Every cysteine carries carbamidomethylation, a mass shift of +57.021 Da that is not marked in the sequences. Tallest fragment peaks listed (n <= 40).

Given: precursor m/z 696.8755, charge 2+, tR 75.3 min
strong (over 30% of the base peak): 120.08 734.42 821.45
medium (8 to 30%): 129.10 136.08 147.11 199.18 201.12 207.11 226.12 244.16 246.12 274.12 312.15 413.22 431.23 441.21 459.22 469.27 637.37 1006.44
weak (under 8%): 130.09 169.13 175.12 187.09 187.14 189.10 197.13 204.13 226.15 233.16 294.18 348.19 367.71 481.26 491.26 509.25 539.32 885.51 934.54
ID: [-17.0265]-QLSFISPPAPQPK 99%
Calculated mass: 1391.7449 Da | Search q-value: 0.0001 | Protein: U4/U6 small nuclear ribonucleoprotein Prp3 (Prpf3, Q922U1) | Residues: 159-171 | Species: Mus musculus | Neutral mass: 1391.736 Da | Stretches of unproven order: Q1-S3, P8-A9, P10-Q11
Labelled peaks: {"120.08": "immonium F", "129.10": "y1-H2O", "130.09": "y1-NH3", "147.11": "y1", "197.13": "a2", "201.12": "LS internal", "207.11": "b2-H2O", "226.12": "PQ internal", "226.15": "y2-H2O", "244.16": "y2", "312.15": "b3", "348.19": "LSF internal", "367.71": "y7++", "431.23": "a4", "441.21": "b4-H2O", "459.22": "b4", "469.27": "y4", "491.26": "PPAPQ internal", "637.37": "y6", "734.42": "y7", "821.45": "y8", "934.54": "y9"}

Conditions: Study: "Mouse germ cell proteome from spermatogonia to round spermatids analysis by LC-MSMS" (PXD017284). Sample organism: Mus musculus. Sample conditions: material: male germ cells; fraction: fraction 5. The proteins were cleaved with trypsin. The instrument was Q Exactive HF, and the fragmentation method was HCD.